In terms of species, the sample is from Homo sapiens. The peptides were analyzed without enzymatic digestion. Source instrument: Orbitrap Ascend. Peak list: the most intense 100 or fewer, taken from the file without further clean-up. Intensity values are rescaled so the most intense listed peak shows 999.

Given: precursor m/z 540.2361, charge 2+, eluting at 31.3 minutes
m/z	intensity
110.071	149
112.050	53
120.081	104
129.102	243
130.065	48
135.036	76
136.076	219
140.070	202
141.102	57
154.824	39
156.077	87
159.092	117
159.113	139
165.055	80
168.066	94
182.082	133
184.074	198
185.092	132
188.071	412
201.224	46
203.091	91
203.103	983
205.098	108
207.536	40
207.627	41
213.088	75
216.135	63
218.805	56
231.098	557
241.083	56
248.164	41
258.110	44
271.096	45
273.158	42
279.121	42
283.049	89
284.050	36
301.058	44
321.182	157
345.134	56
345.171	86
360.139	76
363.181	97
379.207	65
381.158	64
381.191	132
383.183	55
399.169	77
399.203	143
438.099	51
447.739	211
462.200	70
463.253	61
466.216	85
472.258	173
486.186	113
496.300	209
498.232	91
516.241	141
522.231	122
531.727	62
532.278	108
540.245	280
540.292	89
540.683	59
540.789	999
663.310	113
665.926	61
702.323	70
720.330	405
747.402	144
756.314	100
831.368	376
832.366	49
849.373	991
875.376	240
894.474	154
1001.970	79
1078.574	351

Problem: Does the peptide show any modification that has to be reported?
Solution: No modifications to list.

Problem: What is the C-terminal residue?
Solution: Tryptophan, written W.

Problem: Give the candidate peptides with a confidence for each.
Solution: {"TEEGSKNEW": 0.99}

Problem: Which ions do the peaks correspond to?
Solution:
m/z 159.092: immonium W
m/z 203.103: a2
m/z 205.098: y1
m/z 213.088: b2-H2O
m/z 216.135: int SK
m/z 231.098: b2
m/z 273.158: int GSK
m/z 360.139: b3
m/z 486.186: b5-H2O
m/z 531.727: p-NH3²⁺
m/z 663.310: y5
m/z 702.323: y6-H2O
m/z 720.330: y6
m/z 831.368: y7-H2O
m/z 832.366: y7-H2O+i
m/z 849.373: y7
m/z 875.376: b8

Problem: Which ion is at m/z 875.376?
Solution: m/z 875.376 is labelled b8, which refers to the first 8 residues (TEEGSKNE), charge 1+.